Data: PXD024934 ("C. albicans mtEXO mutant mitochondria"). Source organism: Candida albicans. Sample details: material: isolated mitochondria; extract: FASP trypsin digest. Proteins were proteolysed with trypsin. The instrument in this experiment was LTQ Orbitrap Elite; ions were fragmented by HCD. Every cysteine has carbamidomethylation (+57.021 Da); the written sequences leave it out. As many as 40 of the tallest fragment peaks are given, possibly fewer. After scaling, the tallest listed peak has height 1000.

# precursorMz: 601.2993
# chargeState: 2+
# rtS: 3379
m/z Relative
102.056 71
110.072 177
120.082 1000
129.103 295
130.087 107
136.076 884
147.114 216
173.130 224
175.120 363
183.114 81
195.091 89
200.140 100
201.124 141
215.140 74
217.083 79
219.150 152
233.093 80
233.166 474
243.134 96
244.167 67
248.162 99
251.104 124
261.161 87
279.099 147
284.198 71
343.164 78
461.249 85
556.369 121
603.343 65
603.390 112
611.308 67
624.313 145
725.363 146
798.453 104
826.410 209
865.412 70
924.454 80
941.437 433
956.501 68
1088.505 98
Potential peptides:
  LFDTTYNTAR: 99%
Formula: C53H80N14O18
Calculated monoisotopic mass: 1200.5775 Da
Share of listed intensity explained: 56%
Backbone bonds with an ion: 7 of 9
Stretches of unproven order: N7-A9
Peaks accounted for: 120.08 imm F, 136.08 imm Y, 175.12 y1, 217.08 internal DT, 233.17 a2, 261.16 b2, 461.25 y4, 624.31 y5, 725.36 y6, 826.41 y7, 941.44 y8, 1088.51 y9